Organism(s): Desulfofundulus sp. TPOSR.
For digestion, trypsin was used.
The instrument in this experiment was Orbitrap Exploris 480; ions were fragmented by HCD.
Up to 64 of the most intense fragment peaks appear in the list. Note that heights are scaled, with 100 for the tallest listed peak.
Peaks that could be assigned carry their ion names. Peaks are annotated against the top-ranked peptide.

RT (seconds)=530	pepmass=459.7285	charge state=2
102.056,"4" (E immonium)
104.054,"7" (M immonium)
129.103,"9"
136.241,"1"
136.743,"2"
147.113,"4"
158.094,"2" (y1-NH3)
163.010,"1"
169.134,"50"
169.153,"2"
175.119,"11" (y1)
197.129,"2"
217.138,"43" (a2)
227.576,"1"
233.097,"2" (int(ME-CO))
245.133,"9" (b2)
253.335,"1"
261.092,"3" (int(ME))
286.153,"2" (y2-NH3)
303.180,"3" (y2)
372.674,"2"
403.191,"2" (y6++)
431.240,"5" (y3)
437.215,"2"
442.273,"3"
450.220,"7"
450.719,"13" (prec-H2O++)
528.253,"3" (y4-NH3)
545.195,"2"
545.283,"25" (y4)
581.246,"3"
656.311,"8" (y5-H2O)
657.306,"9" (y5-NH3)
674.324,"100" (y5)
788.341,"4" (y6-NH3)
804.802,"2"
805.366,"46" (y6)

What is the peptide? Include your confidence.
LMENQQR, secure

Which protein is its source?
Nuclease SbcCD subunit C (SAMN02745219_01960, A0A1M6HAC5, Desulfofundulus thermosubterraneus), residues 1017 to 1023.